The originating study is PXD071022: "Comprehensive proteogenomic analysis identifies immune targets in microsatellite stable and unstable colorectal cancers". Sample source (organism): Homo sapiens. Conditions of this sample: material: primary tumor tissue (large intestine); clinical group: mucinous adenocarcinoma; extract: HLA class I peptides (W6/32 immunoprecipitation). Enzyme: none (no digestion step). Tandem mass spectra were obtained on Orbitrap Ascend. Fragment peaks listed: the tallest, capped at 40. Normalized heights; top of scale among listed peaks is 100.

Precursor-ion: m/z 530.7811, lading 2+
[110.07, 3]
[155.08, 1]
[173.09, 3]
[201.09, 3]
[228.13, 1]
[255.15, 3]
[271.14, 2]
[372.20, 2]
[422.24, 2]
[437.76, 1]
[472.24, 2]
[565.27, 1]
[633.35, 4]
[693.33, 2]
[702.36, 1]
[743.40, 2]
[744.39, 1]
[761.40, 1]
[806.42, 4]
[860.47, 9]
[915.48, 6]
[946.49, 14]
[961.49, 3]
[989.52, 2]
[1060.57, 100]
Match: AEVQHQLHV - high
Mods: none; Molecular formula: C46H73N15O14; Calculated monoisotopic mass: 1059.5461 Da; Precursor error: +1.4 ppm; Matched intensity: 22%; Bonds covered: 8 of 8; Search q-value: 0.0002; From protein: Enhancer of mRNA-decapping protein 4 (EDC4, Q6P2E9); Residues: 1198-1206; Protein's organism: Homo sapiens; Observed mass: 1059.548 Da
Peak assignments: y2 (255.15), y5 (633.35), y6 (761.40), y7 (860.47), y8 (989.52), b2 (201.09), b5 (565.27), b6 (693.33), b7 (806.42), b8++ (472.24), y6-NH3 (744.39), a2 (173.09), imm(H) (110.07)